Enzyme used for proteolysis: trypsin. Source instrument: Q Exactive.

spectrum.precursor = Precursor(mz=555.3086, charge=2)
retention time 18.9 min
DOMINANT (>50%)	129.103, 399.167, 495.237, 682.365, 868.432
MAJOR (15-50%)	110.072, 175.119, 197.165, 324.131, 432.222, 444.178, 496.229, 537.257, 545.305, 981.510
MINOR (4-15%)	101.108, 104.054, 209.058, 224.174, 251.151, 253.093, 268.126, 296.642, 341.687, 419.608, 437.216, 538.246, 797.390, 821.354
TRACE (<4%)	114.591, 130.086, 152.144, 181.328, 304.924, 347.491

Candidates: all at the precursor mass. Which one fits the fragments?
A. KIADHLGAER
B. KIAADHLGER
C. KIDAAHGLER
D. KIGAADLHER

KIADHLGAER, listed as A.

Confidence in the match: 99%
Fragment ions: y6 (682.37); y8 (868.43); y4 (432.22); y5 (545.31); y1 (175.12); immonium H (110.07); int(ADH) (324.13); y9 (981.51); y7 (797.39); y6(2+) (341.69); int(IADH) (437.22); int(DH) (253.09); int(HL) (251.15); b2-H2O (224.17); a1 (101.11)